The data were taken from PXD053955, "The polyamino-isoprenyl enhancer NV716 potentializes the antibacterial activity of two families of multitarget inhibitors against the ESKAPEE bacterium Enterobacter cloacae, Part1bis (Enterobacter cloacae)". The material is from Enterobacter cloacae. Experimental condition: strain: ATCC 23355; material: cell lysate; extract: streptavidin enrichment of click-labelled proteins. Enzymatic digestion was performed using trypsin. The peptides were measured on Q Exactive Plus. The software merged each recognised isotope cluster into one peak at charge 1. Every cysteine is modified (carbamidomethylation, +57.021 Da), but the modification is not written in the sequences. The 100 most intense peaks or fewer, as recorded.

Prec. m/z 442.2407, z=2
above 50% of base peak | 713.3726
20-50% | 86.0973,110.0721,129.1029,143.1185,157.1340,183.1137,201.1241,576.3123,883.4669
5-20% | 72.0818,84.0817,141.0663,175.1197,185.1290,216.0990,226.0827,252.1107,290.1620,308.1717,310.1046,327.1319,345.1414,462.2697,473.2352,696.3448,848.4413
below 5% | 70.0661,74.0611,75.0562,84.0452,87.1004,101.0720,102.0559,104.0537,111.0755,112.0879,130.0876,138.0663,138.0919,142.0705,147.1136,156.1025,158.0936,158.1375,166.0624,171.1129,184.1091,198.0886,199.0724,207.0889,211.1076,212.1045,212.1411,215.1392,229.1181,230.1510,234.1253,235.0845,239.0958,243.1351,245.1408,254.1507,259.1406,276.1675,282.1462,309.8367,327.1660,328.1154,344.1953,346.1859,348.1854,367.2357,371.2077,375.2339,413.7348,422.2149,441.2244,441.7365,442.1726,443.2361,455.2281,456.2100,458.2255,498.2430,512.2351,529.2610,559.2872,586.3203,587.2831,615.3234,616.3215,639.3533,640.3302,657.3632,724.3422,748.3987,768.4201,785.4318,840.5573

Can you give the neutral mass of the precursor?
A neutral mass of 882.467 Da follows from (m/z − 1.00728) × 2.

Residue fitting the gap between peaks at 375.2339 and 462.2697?
The match is serine (S): gap 87.0358, residue mass 87.0320.

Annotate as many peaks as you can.
175.12 = y1 +R; 276.17 = y2 +T; 375.23 = y3 +V; 462.27 = y4 +S; 576.31 = y5 +N; 713.37 = y6 +H; 413.73 = y7(2+) +I; 171.11 = b2 +GI; 308.17 = b3 +H; 422.21 = b4 +N; 158.09 = y1-17; 259.14 = y2-17; 559.29 = y5-17; 696.34 = y6-17; 348.19 = y6-18(2+); 290.16 = b3-18; 346.19 = b7-18(2+); 143.12 = a2; 183.11 = int VT-18; 201.12 = int VT; 252.11 = int HN; 72.08 = imm V; 74.06 = imm T; 86.10 = imm L/I; 110.07 = imm H; 112.09 = imm R-17; 87.10 = imm L/I+i; 111.08 = imm H+i

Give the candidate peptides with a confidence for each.
GIHNSVTR
Est. probability: 99%

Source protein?
nitrate reductase (quinone) (narG, A0A0M7FS74), residues 1183 to 1190; the same sequence is also encoded elsewhere (other genes: 14).

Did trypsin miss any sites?
The peptide contains none.